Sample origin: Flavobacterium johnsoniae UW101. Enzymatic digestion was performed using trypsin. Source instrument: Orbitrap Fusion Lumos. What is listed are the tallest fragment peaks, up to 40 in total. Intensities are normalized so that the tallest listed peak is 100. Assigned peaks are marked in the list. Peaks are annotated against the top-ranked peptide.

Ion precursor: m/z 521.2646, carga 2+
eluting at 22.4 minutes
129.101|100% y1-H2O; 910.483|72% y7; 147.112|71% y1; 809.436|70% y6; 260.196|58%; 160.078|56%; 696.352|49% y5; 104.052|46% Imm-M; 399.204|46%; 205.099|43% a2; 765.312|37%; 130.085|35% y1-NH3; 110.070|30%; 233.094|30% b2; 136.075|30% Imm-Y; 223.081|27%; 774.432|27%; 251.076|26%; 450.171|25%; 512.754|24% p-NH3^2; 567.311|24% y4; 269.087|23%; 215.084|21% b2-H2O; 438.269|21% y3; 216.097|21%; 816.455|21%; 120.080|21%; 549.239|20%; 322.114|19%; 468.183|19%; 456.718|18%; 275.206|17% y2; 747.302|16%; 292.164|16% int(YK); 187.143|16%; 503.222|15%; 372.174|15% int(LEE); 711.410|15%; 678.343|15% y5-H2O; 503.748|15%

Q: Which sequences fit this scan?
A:
1. MTLEEYKK, probability 99%

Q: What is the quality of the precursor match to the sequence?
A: Theoretical m/z 521.2679; mass error -6.3 ppm.

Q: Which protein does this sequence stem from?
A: Suppressor of fused-like domain-containing protein (Fjoh_4684, A5FAT2), residues 1 to 8.